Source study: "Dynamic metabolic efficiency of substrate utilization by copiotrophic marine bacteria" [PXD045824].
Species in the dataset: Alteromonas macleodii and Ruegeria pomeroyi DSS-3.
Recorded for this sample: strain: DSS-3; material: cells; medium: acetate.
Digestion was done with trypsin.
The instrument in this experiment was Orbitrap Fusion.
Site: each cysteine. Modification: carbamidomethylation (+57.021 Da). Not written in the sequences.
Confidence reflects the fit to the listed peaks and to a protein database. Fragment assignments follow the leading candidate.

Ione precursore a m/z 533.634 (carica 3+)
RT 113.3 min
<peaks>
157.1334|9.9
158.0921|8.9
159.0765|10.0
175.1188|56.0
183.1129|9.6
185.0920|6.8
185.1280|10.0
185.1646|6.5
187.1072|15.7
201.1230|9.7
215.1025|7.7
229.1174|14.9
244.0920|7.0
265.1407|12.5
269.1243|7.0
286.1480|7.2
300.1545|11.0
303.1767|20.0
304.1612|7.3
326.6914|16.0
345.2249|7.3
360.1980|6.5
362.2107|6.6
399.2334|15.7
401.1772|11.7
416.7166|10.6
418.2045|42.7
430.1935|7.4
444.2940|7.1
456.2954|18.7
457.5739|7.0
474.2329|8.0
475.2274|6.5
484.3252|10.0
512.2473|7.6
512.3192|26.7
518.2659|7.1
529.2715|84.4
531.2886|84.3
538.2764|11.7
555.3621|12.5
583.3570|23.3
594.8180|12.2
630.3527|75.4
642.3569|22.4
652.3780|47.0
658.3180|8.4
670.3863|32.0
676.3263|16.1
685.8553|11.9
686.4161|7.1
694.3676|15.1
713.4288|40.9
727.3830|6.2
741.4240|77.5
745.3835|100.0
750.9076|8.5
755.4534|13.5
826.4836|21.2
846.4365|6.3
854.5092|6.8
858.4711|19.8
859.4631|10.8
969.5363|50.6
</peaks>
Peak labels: int. LA-CO = 157.1334 | y1-NH3 = 158.0921 | int. AS = 159.0765 | y1 = 175.1188 | int. LA = 185.1280 | int. DV-CO = 187.1072 | int. LD-CO = 201.1230 | int. DV = 215.1025 | int. LD = 229.1174 | int. NE = 244.0920 | b2-NH3 = 269.1243 | b2 = 286.1480 | int. ALD = 300.1545 | y2 = 304.1612 | b6-H2O++ = 326.6914 | b7-H2O++ = 362.2107 | b3 = 399.2334 | y3-NH3 = 401.1772 | y3 = 418.2045 | a4 = 484.3252 | b4 = 512.3192 | y4 = 531.2886 | a5 = 555.3621 | b5 = 583.3570 | y5 = 630.3527 | b6-H2O = 652.3780 | b6 = 670.3863 | a7 = 713.4288 | b7 = 741.4240 | y6 = 745.3835 | b8 = 854.5092 | y7 = 858.4711 | b9 = 969.5363
Candidate: RELLASALDVLNER
Certainty: very high, 99%
Mods: none
Elemental formula: C68H119N21O23
Theoretical neutral mass: 1597.8788 Da
Matched intensity: 69%
Backbone bonds with an ion: 12 of 13
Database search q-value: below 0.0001
Taxon: Ruegeria pomeroyi
Neutral mass: 1597.880 Da